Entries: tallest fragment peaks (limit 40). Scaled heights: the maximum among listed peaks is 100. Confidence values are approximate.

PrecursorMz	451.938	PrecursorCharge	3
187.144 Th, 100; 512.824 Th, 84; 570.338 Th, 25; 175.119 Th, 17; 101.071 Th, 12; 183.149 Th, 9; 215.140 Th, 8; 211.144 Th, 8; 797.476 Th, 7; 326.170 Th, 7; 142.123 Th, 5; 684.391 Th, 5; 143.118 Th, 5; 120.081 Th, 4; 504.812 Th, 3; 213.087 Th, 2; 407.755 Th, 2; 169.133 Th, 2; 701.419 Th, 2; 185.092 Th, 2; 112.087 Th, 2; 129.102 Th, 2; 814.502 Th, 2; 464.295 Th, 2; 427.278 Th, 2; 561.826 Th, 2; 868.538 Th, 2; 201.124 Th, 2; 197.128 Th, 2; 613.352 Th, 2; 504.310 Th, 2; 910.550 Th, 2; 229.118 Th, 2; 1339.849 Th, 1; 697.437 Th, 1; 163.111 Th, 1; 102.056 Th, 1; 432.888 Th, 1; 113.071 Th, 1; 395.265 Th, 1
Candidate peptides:
#1 TIDPLLAWLRR (confidence 99%)
Theoretical neutral mass: 1352.7929 Da | Bonds covered: 6 of 10 | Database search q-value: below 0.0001 | Protein match: Potassium efflux system family protein (MXAN_2260, Q1DA42) | Organism: Myxococcus xanthus | Neutral mass: 1352.792 Da
Peak identities: 175.119 [y(1)], 701.419 [y(5)], 814.502 [y(6)], 407.755 [y(6)^2+], 464.295 [y(7)^2+], 512.824 [y(8)^2+], 570.338 [y(9)^2+], 215.140 [b(2)], 427.278 [y(3)-17], 613.352 [y(4)-17], 684.391 [y(5)-17], 797.476 [y(6)-17], 504.310 [y(8)-17^2+], 561.826 [y(9)-17^2+], 197.128 [b(2)-18], 187.144 [a(2)], 183.149 [internal PL-28], 185.092 [internal DP-28], 201.124 [internal ID-28], 211.144 [internal PL], 213.087 [internal DP], 229.118 [internal ID], 326.170 [internal IDP], 395.265 [internal PLLA], 112.087 [imm R-17]

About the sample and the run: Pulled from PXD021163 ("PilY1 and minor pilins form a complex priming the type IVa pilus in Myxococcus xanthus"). The sample derives from Myxococcus xanthus DK 1622. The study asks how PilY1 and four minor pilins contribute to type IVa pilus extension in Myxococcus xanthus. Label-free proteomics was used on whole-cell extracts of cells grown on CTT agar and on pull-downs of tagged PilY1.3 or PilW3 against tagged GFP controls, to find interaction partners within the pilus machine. The sample: strain: DK1622 derivative. The proteins were cleaved with trypsin. Mass spectrometer: Q Exactive.